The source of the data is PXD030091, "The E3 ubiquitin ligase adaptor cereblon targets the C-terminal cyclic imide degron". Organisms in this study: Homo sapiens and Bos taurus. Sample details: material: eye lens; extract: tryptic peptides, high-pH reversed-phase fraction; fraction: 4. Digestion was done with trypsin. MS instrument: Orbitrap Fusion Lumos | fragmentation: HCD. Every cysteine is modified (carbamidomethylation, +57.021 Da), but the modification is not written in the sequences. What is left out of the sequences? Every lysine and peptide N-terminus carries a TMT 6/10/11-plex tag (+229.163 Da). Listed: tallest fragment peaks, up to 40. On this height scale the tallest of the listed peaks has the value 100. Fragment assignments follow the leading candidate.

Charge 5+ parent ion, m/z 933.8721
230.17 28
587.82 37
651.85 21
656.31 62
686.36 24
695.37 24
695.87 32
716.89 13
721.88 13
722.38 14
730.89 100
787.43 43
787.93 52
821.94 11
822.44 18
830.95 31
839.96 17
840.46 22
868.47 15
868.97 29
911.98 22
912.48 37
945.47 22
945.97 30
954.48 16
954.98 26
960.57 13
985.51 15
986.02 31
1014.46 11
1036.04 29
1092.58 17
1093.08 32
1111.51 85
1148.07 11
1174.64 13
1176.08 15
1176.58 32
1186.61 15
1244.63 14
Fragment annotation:
656.31: y6+
1014.46: y10+
1111.51: y11+
839.96: y14++
868.47: y15++
911.98: y16++
985.51: y17++
1036.04: y18++
1092.58: y19++
1186.61: y21++
1174.64: b8+
587.82: b8++
651.85: b9++
695.37: b10++
730.89: b11++
787.43: b12++
830.95: b13++
954.48: b15++
1176.08: b20++
686.36: b10-H2O++
721.88: b11-H2O++
821.94: b13-H2O++
945.47: b15-H2O++
945.97: b15-NH3++
230.17: whole tag
695.87: b10++ iso1
722.38: b11-H2O++ iso1
787.93: b12++ iso1
822.44: b13-H2O++ iso1
840.46: y14++ iso1
868.97: y15++ iso1
912.48: y16++ iso1
954.98: b15++ iso1
986.02: y17++ iso1
1093.08: y19++ iso1
1176.58: b20++ iso1
Top candidate: YRLPSNVDQSALSCSLSADGMLTFSGPKIPSGVDAGHSER [high, 90%]
Mods: only the fixed ones
Formula: C194[13C]8H324N54[15N]2O66S2
Calculated monoisotopic mass: 4664.3369 Da
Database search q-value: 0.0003
Protein: Alpha-crystallin A chain (CRYAA, P02470)
Protein positions: 118-157
Precursor neutral mass: 4664.324 Da
Residues whose order the peaks leave open: Y1-D8, C14-S15, L16-D19, P27-I29, S31-D34, A35-R40